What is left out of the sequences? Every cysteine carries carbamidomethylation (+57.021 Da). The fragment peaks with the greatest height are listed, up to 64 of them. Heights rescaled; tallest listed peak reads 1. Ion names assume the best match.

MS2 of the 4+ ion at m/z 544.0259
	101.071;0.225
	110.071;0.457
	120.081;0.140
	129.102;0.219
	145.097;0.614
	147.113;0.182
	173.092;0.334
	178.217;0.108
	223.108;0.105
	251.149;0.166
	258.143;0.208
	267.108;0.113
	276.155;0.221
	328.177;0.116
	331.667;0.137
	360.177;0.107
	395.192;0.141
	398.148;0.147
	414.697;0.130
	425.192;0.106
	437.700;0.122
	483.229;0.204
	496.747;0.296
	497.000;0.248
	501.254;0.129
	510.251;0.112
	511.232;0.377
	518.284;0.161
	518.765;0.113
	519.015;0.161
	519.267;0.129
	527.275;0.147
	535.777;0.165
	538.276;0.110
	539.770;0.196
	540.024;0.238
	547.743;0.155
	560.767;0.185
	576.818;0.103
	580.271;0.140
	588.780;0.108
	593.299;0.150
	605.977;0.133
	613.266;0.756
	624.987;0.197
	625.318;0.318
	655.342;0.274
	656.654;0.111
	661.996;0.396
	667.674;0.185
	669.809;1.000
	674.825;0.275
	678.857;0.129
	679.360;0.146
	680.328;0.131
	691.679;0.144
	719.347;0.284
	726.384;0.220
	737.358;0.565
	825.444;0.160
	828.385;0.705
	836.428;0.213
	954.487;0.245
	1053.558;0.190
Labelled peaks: 147.11 [y1]; 276.16 [y2]; 518.28 [y4]; 655.34 [y5]; 328.18 [y5^2+]; 726.38 [y6]; 825.44 [y7]; 954.49 [y8]; 1053.56 [y9]; 527.28 [y9^2+]; 576.82 [y10^2+]; 678.86 [y12^2+]; 605.98 [y16^3+]; 624.99 [y17^3+]; 667.67 [y18^3+]; 173.09 [b2]; 680.33 [b7]; 437.70 [b9^2+]; 511.23 [b10^2+]; 560.77 [b11^2+]; 674.83 [b13^2+]; 483.23 [b14^3+]; 129.10 [y1-H2O]; 258.14 [y2-H2O]; 501.25 [y4-NH3]; 518.77 [y9-NH3^2+]; 145.10 [a2]; 539.77 [precursor-NH3^4+]; 251.15 [int HL]; 101.07 [imm(Q)]; 110.07 [imm(H)]; 120.08 [imm(F)]; 519.27 [y9-NH3^2+ 13C]; 540.02 [precursor-NH3^4+ 13C]; 625.32 [y17^3+ 13C]; 679.36 [y12^2+ 13C]
Best match: TAQGHANHGFVVEVAHLEEK
Confidence: very strong
Mods: none
Molecular formula: C95H145N29O30
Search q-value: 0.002
Neutral mass: 2172.074 Da
Cleavage: one end was not made by the enzyme

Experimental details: Instrument and fragmentation method: Orbitrap Fusion ETD, HCD. Origin: chemical peptide synthesis.